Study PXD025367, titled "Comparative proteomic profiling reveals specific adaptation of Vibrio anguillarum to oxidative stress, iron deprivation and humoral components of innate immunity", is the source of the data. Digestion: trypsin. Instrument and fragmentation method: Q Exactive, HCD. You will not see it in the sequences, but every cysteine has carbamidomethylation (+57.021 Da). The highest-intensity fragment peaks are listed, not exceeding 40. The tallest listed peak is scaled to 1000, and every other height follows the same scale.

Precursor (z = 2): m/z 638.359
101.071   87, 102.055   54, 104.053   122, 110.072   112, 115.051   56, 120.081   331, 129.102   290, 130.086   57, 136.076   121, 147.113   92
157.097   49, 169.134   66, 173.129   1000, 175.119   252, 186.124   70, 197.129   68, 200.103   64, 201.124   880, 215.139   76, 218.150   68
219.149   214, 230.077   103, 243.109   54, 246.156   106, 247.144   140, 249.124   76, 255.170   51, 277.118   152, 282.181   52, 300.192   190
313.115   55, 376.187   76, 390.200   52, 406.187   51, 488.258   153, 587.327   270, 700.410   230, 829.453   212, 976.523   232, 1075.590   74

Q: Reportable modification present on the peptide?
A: No, none to report.

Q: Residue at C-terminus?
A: R, that is, arginine.

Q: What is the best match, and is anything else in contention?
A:
- SIVFEIVNQAR (confidence 99%)

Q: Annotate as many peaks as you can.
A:
ion	m/z
y1	175.119
y2	246.156
y4	488.258
y5	587.327
y6	700.410
y7	829.453
y8	976.523
y9	1075.590
b2	201.124
b3	300.192
b3-H2O	282.181
a2	173.129
QA internal	200.103
VF-CO internal	219.149
NQ internal	243.109
VF internal	247.144
FE-CO internal	249.124
FE internal	277.118
VFE internal	376.187
FEI internal	390.200
imm(Q)	101.071
imm(E)	102.055
imm(F)	120.081

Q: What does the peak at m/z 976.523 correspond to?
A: Assignment for m/z 976.523: y8, i.e. the last 8 residues (FEIVNQAR), charge 1+.

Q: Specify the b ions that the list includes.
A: b2 and b3.

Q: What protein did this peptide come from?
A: Pole-localizer protein TmaR (tmaR, A0A191W8A8), residues 2 to 12.